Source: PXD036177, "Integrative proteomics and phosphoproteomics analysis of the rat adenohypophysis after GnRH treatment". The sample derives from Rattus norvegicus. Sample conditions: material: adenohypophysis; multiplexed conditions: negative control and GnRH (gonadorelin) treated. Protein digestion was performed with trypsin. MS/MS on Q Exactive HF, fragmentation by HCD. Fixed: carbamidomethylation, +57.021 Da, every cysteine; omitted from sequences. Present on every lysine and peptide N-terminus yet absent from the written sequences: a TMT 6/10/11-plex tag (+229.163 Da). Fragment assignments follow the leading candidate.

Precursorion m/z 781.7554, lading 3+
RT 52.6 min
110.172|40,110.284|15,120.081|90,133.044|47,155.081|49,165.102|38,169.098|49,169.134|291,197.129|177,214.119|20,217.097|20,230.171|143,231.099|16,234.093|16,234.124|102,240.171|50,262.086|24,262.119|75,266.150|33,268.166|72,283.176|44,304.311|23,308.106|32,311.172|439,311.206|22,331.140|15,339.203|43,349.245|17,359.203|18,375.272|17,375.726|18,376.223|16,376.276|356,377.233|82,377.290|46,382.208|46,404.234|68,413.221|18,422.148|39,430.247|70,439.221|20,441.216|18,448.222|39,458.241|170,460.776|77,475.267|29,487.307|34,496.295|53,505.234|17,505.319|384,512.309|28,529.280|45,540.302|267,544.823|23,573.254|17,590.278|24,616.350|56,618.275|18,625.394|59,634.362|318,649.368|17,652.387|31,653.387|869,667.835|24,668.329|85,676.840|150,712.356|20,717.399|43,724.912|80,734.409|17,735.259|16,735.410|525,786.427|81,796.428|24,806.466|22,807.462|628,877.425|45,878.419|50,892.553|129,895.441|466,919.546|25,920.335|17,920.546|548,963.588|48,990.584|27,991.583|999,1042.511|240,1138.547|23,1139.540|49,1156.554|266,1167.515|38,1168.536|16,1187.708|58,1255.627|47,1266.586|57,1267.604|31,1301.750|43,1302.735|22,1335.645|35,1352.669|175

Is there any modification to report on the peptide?
No, none to report.

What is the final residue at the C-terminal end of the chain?
Lysine, written K.

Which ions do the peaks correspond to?
- imm(F), 120.08
- imm(C(cam)), 133.04
- int PG, 155.08
- int AP, 169.10
- int PV-CO, 169.13
- int PV, 197.13
- int VN, 214.12
- whole tag, 230.17
- int TE, 231.10
- int CT-CO, 234.09
- int NF-CO, 234.12
- int CT, 262.09
- int NF, 262.12
- int LPG, 268.17
- int FC, 308.11
- int PVN, 311.17
- int PGLA, 339.20
- a1, 349.25
- y4-H2O^2, 359.20
- y1, 376.28
- int APVN, 382.21
- int NFC, 422.15
- y5-H2O^2, 439.22
- y5^2, 448.22
- int PVNF, 458.24
- y2-H2O, 487.31
- y2, 505.32
- a2, 512.31
- b2, 540.30
- y3-H2O, 616.35
- int PVNFC, 618.28
- a3, 625.39
- y3, 634.36
- b3, 653.39
- y9-H2O^2, 667.84
- y9-NH3^2, 668.33
- y9^2, 676.84
- y10^2, 712.36
- y4-H2O, 717.40
- y4, 735.41
- b5, 807.46
- y5-H2O, 877.43
- y5-NH3, 878.42
- a6, 892.55
- y5, 895.44
- b6, 920.55
- a7, 963.59
- b7, 991.58
- y6, 1042.51
- y7-H2O, 1138.55
- y7, 1156.55
- b9, 1187.71
- y8, 1255.63
- b10, 1301.75
- y9-NH3, 1335.65
- y9, 1352.67

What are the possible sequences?
FYLPGLAPVNFCTEEK
Confidence in the match: secure

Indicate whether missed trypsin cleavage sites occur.
No missed cleavages.

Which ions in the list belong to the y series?
y1, y2, y3, y4, y5, y6, y7, y8, y9 and y10.

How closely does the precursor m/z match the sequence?
A theoretical m/z of 781.7535 puts the error at +2.4 ppm.